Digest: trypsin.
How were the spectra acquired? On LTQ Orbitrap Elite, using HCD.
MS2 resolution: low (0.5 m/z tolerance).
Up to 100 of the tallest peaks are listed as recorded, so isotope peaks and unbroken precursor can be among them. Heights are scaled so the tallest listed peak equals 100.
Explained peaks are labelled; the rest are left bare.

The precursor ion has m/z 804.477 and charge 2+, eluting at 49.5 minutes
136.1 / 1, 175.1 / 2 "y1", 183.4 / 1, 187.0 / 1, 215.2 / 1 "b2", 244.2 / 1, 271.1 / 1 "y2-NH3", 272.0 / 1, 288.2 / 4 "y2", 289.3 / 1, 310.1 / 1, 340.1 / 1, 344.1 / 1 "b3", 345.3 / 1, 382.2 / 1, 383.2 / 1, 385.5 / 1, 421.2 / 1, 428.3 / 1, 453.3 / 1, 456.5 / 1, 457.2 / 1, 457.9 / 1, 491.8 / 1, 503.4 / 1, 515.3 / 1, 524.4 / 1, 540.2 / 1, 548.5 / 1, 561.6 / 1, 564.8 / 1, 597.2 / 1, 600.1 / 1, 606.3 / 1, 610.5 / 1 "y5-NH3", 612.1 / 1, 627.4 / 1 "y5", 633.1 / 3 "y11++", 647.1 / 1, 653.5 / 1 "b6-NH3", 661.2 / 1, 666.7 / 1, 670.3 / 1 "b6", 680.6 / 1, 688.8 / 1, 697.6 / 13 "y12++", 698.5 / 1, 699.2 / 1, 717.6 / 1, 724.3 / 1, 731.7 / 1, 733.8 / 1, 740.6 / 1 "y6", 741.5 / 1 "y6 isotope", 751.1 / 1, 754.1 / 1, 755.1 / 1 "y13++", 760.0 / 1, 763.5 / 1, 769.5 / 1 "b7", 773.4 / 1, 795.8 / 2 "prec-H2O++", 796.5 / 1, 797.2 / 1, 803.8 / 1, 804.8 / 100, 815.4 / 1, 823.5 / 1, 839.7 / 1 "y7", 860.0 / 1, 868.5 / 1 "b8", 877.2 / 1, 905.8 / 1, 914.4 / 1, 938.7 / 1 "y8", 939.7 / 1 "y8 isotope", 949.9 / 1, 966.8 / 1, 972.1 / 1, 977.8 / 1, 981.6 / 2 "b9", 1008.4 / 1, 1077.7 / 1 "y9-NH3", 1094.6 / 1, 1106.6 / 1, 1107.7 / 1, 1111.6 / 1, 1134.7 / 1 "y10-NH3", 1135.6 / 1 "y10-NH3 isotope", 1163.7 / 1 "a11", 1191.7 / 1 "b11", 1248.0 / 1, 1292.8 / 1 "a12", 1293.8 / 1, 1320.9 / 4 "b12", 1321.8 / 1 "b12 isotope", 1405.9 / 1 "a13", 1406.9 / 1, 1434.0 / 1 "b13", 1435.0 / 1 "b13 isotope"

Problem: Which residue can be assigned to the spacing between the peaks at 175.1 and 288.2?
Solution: Observed difference: 113.1. Matching residue: leucine or isoleucine (L/I). Residue mass: 113.1.

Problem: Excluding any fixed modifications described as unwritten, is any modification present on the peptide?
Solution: The answer is no.

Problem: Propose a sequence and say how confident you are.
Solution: VDELGRVVLPIELR, 99%

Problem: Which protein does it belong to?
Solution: Transcriptional regulator, AbrB family (Ccel_3070, B8I145, Ruminiclostridium cellulolyticum), residues 10 to 23; it is shared, with other genes numbering 1.

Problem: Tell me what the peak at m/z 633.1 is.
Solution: The peak at m/z 633.1 is the ion y11++, which here means the last 11 residues (LGRVVLPIELR), charge 2+.

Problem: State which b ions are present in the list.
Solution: b2, b3, b6, b7, b8, b9, b11, b12 and b13.